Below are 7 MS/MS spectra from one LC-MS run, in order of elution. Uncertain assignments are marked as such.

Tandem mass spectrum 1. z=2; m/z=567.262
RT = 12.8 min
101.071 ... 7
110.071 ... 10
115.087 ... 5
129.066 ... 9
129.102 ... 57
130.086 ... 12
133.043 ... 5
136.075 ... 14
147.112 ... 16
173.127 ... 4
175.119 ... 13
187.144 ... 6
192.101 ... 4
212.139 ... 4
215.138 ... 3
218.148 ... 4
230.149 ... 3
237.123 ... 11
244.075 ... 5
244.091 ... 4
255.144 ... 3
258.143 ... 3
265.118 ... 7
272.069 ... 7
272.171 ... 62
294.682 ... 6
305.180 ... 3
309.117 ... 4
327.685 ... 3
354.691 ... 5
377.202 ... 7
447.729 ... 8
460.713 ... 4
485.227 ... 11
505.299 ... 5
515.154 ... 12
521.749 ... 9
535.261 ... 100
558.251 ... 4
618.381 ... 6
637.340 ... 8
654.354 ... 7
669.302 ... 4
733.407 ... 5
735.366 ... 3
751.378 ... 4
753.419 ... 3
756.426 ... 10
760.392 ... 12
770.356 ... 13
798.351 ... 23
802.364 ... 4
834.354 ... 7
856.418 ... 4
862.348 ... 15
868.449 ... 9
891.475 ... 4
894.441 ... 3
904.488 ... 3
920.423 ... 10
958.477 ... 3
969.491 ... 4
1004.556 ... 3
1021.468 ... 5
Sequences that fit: {"M(ox)W(diox)NPREPR": "35%"}
Ions assigned:
  175.119 y1 +R
  272.171 y2 +P
  327.685 y5(2+) +PRE
  862.348 b6
  255.144 y2-NH3
  637.340 y5-NH3
  751.378 y6-NH3
  485.227 y7-NH3(2+)
  798.351 b6-CH4SO
  834.354 a6
  535.261 precursor-CH4SO(2+)
  558.251 precursor-H2O(2+)

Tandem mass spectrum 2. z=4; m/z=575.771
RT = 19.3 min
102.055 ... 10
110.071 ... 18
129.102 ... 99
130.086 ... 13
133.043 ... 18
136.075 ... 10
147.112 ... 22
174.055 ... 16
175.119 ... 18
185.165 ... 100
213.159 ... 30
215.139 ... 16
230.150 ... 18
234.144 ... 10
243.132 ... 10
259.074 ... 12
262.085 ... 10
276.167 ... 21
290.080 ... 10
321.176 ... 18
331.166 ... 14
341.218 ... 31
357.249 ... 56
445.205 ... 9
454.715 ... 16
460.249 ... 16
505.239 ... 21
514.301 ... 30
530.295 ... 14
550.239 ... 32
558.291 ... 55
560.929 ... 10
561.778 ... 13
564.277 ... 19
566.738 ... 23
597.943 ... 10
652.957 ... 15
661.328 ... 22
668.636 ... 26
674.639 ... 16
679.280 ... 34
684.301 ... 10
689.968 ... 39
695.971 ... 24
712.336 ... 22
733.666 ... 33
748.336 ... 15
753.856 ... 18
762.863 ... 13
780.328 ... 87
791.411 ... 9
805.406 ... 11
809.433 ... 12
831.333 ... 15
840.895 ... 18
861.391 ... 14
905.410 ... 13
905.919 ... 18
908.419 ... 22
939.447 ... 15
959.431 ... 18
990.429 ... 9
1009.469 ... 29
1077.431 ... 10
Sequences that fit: {"VLEM(ox)EGKDEEITKTESQC(cam)R with an M+2 precursor": "99%"}
Modified residues: oxidation on M4 and carbamidomethylation on C18; Elemental formula: C92H156N26O38S2; Bonds covered: 13 of 18; Species: Homo sapiens; Order not shown by the fragments: G6-K7, D8-E10, S16-C18
Ions assigned:
  175.119 y1 +R
  550.239 y4 +SQC(cam)
  679.280 y5 +E
  780.328 y6 +T
  908.419 y7 +K
  454.715 y7(2+)
  1009.469 y8 +T
  505.239 y8(2+)
  561.778 y9(2+) +I
  748.336 y12(2+) +DEE
  840.895 y14(2+) +GK
  560.929 y14(3+)
  905.410 y15(2+) +E
  652.957 y16(3+) +M(ox)
  695.971 y17(3+) +E
  733.666 y18(3+) +L
  213.159 b2 +VL
  185.165 a2
  102.055 imm(E)
  133.043 imm(C(cam))
  905.919 y15(2+) isotope

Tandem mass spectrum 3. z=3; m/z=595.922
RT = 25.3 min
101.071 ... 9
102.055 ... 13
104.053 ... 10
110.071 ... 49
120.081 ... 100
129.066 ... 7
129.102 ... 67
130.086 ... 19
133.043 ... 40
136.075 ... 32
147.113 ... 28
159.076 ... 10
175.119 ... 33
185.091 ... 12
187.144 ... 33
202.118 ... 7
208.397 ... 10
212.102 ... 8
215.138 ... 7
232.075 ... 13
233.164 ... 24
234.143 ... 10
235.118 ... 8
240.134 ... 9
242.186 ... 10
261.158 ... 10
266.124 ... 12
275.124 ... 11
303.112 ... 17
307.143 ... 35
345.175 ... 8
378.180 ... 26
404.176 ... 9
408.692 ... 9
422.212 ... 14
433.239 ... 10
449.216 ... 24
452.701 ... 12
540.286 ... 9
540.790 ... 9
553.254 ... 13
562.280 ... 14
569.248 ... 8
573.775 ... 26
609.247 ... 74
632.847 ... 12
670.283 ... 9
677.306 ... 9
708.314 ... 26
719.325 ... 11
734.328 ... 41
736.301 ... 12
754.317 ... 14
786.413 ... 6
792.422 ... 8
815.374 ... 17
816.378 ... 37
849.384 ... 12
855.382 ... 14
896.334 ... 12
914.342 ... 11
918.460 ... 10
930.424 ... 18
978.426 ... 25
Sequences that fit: {"QTW(ox)HTTC(cam)FVC(cam)AAC(cam)K": "70%"}
Ions assigned:
  147.113 y1 +K
  307.143 y2 +C(cam)
  378.180 y3 +A
  449.216 y4 +A
  609.247 y5 +C(cam)
  708.314 y6 +V
  855.382 y7 +F
  569.248 b4
  129.102 y1-H2O
  130.086 y1-NH3
  212.102 b2-H2O
  754.317 b6-NH3
  914.342 b7-NH3
  101.071 a1
  202.118 a2
  303.112 C(cam)AA internal
  110.071 imm(H)
  120.081 imm(F)
  133.043 imm(C(cam))

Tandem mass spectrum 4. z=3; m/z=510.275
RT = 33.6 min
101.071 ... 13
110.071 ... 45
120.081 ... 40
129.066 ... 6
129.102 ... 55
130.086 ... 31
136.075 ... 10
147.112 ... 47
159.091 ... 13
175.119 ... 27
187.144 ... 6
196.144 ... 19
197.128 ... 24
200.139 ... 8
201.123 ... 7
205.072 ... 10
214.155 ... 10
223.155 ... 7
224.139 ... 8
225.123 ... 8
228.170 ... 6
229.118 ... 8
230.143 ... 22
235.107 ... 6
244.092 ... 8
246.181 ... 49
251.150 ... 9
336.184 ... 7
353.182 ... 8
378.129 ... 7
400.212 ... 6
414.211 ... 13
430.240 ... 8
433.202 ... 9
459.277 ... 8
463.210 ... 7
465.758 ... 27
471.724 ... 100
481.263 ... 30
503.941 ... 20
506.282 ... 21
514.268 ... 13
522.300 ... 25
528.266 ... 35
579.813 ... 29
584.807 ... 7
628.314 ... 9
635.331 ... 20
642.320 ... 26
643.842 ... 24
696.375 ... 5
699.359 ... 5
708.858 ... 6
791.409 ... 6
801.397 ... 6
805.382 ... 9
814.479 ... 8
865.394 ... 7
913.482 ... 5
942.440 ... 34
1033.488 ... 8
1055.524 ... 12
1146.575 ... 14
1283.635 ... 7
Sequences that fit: {"HLREYQDLLN(deam)VK": "99%"}
Modified residues: deamidation on N10; Elemental formula: C68H109N19O21; Bonds covered: 9 of 11; Order not shown by the fragments: R3-Y5
Ions assigned:
  147.112 y1 +K
  246.181 y2 +V
  696.375 y11(2+)
  251.150 b2 +HL
  699.359 b5 +REY
  414.211 b6(2+) +Q
  942.440 b7 +D
  471.724 b7(2+)
  1055.524 b8 +L
  528.266 b8(2+)
  584.807 b9(2+) +L
  1283.635 b10 +N(deam)
  642.320 b10(2+)
  129.102 y1-H2O
  130.086 y1-NH3
  228.170 y2-H2O
  463.210 b7-NH3(2+)
  223.155 a2
  201.123 DL-CO internal
  229.118 DL internal
  244.092 QD internal
  101.071 imm(Q)
  110.071 imm(H)
  136.075 imm(Y)

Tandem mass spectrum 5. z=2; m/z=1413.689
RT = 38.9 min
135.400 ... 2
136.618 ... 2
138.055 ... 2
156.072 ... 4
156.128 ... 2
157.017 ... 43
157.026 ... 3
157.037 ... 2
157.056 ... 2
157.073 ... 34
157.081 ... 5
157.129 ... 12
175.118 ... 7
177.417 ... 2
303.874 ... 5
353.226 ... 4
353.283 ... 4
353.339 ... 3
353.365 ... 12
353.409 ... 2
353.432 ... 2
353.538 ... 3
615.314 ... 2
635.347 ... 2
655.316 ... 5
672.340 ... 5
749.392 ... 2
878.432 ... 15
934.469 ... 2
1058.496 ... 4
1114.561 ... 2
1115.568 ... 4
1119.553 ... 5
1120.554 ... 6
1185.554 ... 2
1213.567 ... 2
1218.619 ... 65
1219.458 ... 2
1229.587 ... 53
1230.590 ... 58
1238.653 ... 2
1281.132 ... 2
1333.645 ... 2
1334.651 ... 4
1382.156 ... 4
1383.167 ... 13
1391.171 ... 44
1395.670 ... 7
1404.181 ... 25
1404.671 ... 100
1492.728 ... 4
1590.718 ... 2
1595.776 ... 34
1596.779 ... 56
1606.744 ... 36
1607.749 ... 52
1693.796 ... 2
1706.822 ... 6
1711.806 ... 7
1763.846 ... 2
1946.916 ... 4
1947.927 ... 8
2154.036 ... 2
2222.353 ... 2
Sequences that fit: {"TYTIRNEHVDYVDVGGAYVGPTQNR with an M+2 precursor": "99%"}
Modified residues: none; Elemental formula: C123H186N36O41; Bonds covered: 12 of 24; Species: Homo sapiens; Order not shown by the fragments: T1-R5, H8-V9, Y11-V12, G15-A17, Y18-V19, P21-N24
Ions assigned:
  175.118 y1 +R
  615.314 y5
  672.340 y6 +G
  934.469 y8 +YV
  1119.553 y11 +GGA
  1218.619 y12 +V
  1333.645 y13 +D
  1595.776 y15 +YV
  1946.916 y18 +HVD
  635.347 b5
  749.392 b6 +N
  878.432 b7 +E
  1114.561 b9 +HV
  1229.587 b10 +D
  1606.744 b13 +YVD
  655.316 y6-NH3
  1115.568 b9 isotope
  1120.554 y11 isotope
  1230.590 b10 isotope
  1334.651 y13 isotope
  1596.779 y15 isotope
  1607.749 b13 isotope
  1947.927 y18 isotope

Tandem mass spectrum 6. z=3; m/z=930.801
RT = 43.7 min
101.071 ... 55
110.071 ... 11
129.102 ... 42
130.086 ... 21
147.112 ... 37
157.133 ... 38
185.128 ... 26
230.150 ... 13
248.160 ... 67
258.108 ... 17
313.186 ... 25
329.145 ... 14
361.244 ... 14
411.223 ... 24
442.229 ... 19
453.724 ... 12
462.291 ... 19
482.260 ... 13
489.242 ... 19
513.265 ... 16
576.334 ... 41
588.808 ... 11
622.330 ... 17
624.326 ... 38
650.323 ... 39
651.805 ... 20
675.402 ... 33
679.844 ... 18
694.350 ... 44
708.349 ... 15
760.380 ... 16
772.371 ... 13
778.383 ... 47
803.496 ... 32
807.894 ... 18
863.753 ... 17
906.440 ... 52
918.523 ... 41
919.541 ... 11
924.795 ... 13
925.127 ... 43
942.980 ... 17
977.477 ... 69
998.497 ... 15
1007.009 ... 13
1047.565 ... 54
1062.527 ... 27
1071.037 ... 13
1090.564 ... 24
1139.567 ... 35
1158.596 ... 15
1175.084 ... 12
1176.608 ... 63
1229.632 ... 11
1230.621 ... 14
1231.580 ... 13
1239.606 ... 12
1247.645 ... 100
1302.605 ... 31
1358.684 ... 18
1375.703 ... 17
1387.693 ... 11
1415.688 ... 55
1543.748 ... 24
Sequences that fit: {"ALQEAHQQALDD(-h2o)LQAEEDKVNTLTK": "45%", "ALQEAHQQALD(-h2o)DLQAEEDKVNTLTK": "40%"}
These differ only in where the modification sits.
Species: Homo sapiens
Ions assigned (first sequence):
  147.112 y1 +K
  248.160 y2 +T
  361.244 y3 +L
  462.291 y4 +T
  576.334 y5 +N
  675.402 y6 +V
  803.496 y7 +K
  918.523 y8 +D
  1047.565 y9 +E
  1176.608 y10 +E
  588.808 y10(2+)
  1247.645 y11 +A
  624.326 y11(2+)
  1375.703 y12 +Q
  942.980 y17(2+)
  1007.009 y18(2+) +Q
  1071.037 y19(2+) +Q
  1139.567 y20(2+) +H
  1175.084 y21(2+) +A
  1239.606 y22(2+) +E
  185.128 b2 +AL
  313.186 b3 +Q
  442.229 b4 +E
  513.265 b5 +A
  650.323 b6 +H
  778.383 b7 +Q
  906.440 b8 +Q
  453.724 b8(2+)
  977.477 b9 +A
  489.242 b9(2+)
  1090.564 b10 +L
  1302.605 b12 +DD(-h2o)
  651.805 b12(2+)
  1415.688 b13 +L
  708.349 b13(2+)
  1543.748 b14 +Q
  772.371 b14(2+)
  807.894 b15(2+) +A
  129.102 y1-H2O
  130.086 y1-NH3
  230.150 y2-H2O
  1158.596 y10-H2O
  1229.632 y11-H2O
  1230.621 y11-NH3
  1358.684 y12-NH3
  679.844 y12-NH3(2+)
  998.497 y18-NH3(2+)
  1062.527 y19-NH3(2+)
  157.133 a2
  622.330 a6
  1387.693 a13
  924.795 precursor-H2O(3+)
  925.127 precursor-NH3(3+)
  258.108 QE internal
  329.145 QEA internal
  101.071 imm(Q)
  110.071 imm(H)

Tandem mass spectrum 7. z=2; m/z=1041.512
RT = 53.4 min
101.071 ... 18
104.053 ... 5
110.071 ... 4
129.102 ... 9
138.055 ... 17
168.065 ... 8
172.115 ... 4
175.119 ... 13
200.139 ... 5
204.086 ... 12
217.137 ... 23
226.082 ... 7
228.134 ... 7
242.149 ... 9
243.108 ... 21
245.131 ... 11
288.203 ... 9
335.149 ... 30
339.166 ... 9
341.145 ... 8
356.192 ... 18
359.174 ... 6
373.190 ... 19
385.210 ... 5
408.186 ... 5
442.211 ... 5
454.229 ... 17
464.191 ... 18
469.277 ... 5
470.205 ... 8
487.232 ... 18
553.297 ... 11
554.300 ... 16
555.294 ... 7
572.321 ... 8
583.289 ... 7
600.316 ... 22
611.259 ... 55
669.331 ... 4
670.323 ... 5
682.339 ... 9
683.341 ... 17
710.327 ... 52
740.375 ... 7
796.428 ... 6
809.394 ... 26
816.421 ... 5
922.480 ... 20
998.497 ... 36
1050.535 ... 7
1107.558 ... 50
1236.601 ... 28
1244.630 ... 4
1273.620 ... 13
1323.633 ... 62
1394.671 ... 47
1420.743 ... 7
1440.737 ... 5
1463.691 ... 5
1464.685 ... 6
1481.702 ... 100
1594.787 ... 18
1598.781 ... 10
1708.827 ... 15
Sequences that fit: {"MLQNLSASEGQLVVFEC(cam)R with an M+1 precursor": "99%"}
Modified residues: carbamidomethylation on C17; Elemental formula: C88H145N25O29S2; Bonds covered: 16 of 17; Species: Homo sapiens; Order not shown by the fragments: M1-L2
Ions assigned:
  175.119 y1 +R
  335.149 y2 +C(cam)
  464.191 y3 +E
  611.259 y4 +F
  710.327 y5 +V
  809.394 y6 +V
  922.480 y7 +L
  1050.535 y8 +Q
  1107.558 y9 +G
  1236.601 y10 +E
  1323.633 y11 +S
  1394.671 y12 +A
  1481.702 y13 +S
  1594.787 y14 +L
  1708.827 y15 +N
  245.131 b2 +ML
  373.190 b3 +Q
  487.232 b4 +N
  600.316 b5 +L
  1463.691 y13-H2O
  1464.685 y13-NH3
  470.205 b4-NH3
  583.289 b5-NH3
  669.331 b6-H2O
  670.323 b6-NH3
  740.375 b7-H2O
  217.137 a2
  572.321 a5
  200.139 NL-CO internal
  228.134 NL internal
  242.149 LQ internal
  243.108 QN internal
  356.192 LQN internal
  469.277 LQNL internal
  101.071 imm(Q)
  104.053 imm(M)

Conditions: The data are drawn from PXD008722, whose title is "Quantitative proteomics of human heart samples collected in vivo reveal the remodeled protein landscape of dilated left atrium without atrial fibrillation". The sample originates from Homo sapiens. Conditions of this sample: material: right atrium biopsy; clinical group: mitral valve regurgitation; fraction: 2. The sample was digested using trypsin. Recorded with HCD fragmentation (instrument: Q Exactive).